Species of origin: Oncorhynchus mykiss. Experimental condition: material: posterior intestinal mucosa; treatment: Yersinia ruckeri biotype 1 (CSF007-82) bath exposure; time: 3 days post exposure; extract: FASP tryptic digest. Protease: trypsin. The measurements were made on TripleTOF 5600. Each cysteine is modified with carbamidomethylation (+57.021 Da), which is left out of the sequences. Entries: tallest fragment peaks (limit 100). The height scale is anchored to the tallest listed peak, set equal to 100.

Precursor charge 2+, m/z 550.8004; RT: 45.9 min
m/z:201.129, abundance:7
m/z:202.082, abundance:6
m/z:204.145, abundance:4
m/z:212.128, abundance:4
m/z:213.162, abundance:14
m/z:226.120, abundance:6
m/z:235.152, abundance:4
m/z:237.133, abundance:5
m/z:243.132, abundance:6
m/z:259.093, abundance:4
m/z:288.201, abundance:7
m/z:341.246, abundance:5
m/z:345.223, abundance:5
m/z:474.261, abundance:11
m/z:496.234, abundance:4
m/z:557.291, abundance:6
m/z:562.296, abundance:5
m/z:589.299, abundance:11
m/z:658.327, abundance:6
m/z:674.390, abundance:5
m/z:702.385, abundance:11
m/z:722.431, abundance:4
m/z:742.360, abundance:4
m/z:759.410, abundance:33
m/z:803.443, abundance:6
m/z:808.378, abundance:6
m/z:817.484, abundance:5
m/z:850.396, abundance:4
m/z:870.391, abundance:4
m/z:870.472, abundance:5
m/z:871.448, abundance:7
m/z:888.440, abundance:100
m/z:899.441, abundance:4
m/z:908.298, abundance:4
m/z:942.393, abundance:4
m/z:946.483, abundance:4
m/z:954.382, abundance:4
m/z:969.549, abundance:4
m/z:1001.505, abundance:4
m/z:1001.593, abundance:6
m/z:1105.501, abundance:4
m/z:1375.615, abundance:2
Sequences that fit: {"VIEGLDEGLR": "99%"}
Bond coverage: 7 of 9
Fragment annotation: 213.162 [b2] | 288.201 [y2] | 345.223 [y3] | 474.261 [y4] | 589.299 [y5] | 702.385 [y6] | 742.360 [y7-NH3] | 759.410 [y7] | 888.440 [y8]